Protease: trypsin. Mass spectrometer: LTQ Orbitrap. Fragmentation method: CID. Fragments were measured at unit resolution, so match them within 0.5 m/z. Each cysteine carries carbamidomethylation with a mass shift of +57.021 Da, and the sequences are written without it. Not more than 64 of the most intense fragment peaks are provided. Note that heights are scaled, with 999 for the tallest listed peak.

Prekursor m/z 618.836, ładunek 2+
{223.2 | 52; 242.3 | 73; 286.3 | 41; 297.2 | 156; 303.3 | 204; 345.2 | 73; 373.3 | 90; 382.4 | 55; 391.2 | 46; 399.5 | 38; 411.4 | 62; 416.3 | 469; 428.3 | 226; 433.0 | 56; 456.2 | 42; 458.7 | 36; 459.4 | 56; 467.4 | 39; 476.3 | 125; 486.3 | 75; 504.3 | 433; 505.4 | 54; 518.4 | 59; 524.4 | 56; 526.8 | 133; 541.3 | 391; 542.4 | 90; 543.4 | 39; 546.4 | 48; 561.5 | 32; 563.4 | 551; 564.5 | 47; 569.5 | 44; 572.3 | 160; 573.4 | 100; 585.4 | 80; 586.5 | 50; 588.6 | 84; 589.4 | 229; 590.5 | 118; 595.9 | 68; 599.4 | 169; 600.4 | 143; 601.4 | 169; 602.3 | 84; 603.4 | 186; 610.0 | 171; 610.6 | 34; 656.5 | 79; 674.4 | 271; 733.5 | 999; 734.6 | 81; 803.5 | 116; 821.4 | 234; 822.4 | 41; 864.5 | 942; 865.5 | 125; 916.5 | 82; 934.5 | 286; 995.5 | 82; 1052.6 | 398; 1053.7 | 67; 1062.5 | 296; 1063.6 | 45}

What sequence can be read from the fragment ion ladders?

Precursor m/z 618.836 at 2+ works out to 1235.657 Da neutral mass.

The y ladder begins at 19.018 (water plus a proton) and is read from the C-terminus:
y2 303.3: +284.3 = a gap, perhaps F + H, or H + M(+15.99), or K/Q + R
y3 416.3: +113.0 = L/I
y4 563.4: +147.1 = F
y6 733.5: +170.1 = a gap, perhaps A + V, or G + L/I
y7 864.5: +131.0 = M
y8 995.5: +131.0 = M
y9 1052.6: +57.1 = G
Going from the last y ion to the whole peptide (MH+): 184.1 = a gap, perhaps A + L/I, or P + S

b-ion ladder, read starting at the N-terminus, from a single proton (1.007):
b ion 242.3: +241.3 = a gap, perhaps K/Q + L/I
b ion 373.3: +131.0 = M
b ion 504.3: +131.0 = M
b ion 674.4: +170.1 = a gap, perhaps A + V, or G + L/I
b ion 821.4: +147.0 = F
b ion 934.5: +113.1 = L/I
b ion 1062.5: +128.0 = K/Q
Going from the last b ion to the whole peptide (MH+ minus water): 156.2 = R

Sequence with mass gaps: <184.1>GMM<170.1>FL(K/Q)R. Mass does not tell L from I, so L stands for either.

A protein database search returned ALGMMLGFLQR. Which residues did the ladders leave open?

Gap 184.1 -> AL (184.121)
Gap 170.1 -> LG (170.106)
The peptide's calculated mass is 1235.652 Da.

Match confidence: 99%
Peak annotations:
242.3	b3
286.3	y2-NH3
303.3	y2
345.2	a4
373.3	b4
416.3	y3
476.3	a5
486.3	b5-H2O
504.3	b5
505.4	b5 isotope
526.8	y9++
546.4	y4-NH3
563.4	y4
564.5	y4 isotope
589.4	a6
599.4	b6-H2O
603.4	y5-NH3
610.0	prec-H2O++
656.5	b7-H2O
674.4	b7
733.5	y6
734.6	y6 isotope
803.5	b8-H2O
821.4	b8
822.4	b8 isotope
864.5	y7
865.5	y7 isotope
916.5	b9-H2O
934.5	b9
995.5	y8
1052.6	y9
1053.7	y9 isotope
1062.5	b10
1063.6	b10 isotope